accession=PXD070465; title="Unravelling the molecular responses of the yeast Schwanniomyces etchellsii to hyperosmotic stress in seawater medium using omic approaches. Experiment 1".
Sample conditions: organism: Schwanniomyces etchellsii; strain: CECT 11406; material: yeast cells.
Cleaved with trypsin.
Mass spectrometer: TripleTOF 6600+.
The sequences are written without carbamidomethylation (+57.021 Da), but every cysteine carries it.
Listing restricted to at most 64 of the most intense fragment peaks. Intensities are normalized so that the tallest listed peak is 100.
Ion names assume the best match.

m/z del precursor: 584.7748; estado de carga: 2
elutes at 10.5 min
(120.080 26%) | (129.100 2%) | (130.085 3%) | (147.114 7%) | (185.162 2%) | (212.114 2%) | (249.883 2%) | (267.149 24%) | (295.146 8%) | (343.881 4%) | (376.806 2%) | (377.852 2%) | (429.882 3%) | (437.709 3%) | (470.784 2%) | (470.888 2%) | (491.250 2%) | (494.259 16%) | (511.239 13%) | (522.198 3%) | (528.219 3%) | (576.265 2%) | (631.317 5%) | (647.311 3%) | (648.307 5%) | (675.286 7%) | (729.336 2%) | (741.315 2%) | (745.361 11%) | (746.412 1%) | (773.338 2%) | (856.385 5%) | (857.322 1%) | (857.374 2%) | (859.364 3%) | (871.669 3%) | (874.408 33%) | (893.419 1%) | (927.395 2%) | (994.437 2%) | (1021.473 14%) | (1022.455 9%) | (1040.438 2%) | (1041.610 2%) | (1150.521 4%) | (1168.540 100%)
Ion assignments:
120.08 imm(F)
129.10 y1-H2O+
130.09 y1-NH3+
147.11 y1+
267.15 a2+
295.15 b2+
437.71 y7++
494.26 y4+
511.24 y8++
528.22 int. FENH
576.27 precursor-NH3++
631.32 y5+
675.29 b5+
745.36 y6+
856.39 y7-H2O+
857.37 y7-NH3+
859.36 b7+
874.41 y7+
994.44 a8+
1021.47 y8+
1022.46 b8+
1168.54 precursor+
Proposed sequence: FFENHPSYK
Reliability: firm, 99%
Modifications: none
Molecular formula: C56H73N13O15
Monoisotopic mass: 1167.5349 Da
Share of listed intensity explained: 84%
Precursor neutral mass: 1167.535 Da
Order not fixed by the main ion series: P6-S7